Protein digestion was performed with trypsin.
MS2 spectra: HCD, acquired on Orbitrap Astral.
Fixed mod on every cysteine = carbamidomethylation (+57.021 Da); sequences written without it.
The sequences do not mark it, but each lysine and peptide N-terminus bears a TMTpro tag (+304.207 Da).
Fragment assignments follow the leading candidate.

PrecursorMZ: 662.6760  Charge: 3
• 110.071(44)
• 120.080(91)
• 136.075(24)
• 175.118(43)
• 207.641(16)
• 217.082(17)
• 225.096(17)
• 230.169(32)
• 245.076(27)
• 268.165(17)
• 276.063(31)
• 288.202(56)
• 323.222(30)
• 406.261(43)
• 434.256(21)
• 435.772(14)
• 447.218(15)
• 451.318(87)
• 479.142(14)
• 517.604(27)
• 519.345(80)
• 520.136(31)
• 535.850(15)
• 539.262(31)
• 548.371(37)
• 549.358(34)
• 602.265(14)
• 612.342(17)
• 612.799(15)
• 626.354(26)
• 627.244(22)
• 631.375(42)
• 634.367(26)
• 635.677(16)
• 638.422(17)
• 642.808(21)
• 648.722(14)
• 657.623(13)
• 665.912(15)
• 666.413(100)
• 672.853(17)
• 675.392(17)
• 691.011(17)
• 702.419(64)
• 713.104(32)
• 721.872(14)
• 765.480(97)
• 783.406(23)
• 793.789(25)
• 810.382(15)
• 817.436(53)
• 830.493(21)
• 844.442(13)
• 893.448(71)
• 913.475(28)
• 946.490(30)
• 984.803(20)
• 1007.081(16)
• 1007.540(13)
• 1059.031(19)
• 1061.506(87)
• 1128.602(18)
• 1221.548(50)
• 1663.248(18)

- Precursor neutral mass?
  Taking the proton mass 1.00728 off the m/z and then multiplying by 3 gives 1985.006 Da.

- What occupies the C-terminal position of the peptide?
  R (arginine).

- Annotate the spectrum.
  175.118 is y1; 288.202 is y2; 631.375 is y5; 702.419 is y6; 817.436 is y7; 946.490 is y8; 1061.506 is y9; 1221.548 is y10; 406.261 is b1; 519.345 is b2; 666.413 is b3; 765.480 is b4; 602.265 is y10-H2O++; 638.422 is a3; 217.082 is DE-CO internal; 245.076 is DE internal; 276.063 is CD internal; 520.136 is CDED internal; 120.080 is imm(F)

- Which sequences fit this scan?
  {"TIFVCDEDATLELR": 0.99}

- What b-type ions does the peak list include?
  b1, b2, b3 and b4.

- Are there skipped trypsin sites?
  No missed cleavages.